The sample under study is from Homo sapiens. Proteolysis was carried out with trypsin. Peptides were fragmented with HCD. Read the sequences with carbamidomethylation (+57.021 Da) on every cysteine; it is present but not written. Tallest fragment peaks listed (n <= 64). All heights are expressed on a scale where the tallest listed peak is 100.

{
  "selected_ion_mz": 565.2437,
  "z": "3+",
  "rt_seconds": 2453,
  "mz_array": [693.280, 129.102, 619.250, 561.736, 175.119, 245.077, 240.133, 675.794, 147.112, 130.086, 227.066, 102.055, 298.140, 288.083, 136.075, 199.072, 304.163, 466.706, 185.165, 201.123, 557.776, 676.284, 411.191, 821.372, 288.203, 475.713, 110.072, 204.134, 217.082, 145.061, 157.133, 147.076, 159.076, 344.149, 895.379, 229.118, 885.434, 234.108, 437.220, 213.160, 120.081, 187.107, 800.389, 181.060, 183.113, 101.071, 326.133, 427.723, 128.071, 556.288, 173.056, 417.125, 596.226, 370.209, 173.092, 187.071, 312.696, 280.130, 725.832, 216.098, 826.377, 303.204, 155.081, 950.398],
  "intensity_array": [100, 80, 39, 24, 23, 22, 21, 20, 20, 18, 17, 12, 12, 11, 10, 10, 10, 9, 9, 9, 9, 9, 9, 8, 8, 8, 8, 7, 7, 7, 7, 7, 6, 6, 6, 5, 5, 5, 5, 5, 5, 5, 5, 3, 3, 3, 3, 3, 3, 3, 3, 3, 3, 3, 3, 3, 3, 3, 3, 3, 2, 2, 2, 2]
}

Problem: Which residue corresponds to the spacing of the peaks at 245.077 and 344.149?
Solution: Difference 99.072, in line with valine (V) (residue mass 99.068).

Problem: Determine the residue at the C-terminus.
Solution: Arginine, symbol R.

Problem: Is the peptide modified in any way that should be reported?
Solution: Modifications to report: none.

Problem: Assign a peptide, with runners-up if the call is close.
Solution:
1. EDVLDGDEKPTCCR	0.99

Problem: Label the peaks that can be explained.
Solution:
693.280	y5
619.250	y10 2+
561.736	y9 2+
175.119	y1
245.077	b2
675.794	y11 2+
227.066	b2-H2O
102.055	a1
288.083	internal DGD
466.706	y7-H2O 2+
185.165	internal VL-CO
201.123	internal LD-CO
411.191	y6 2+
821.372	y6
475.713	y7 2+
217.082	a2
145.061	internal DG-CO
344.149	b3
229.118	internal LD
213.160	internal VL
326.133	b3-H2O
173.056	internal DG
417.125	internal DGDE
596.226	y4

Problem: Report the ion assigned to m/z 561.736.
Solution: You are looking at y9 2+ at m/z 561.736, which corresponds to the last 9 residues (GDEKPTCCR), charge 2+.

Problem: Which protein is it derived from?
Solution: Ubiquitin carboxyl-terminal hydrolase 2 (USP2, O75604), residues 465 to 478.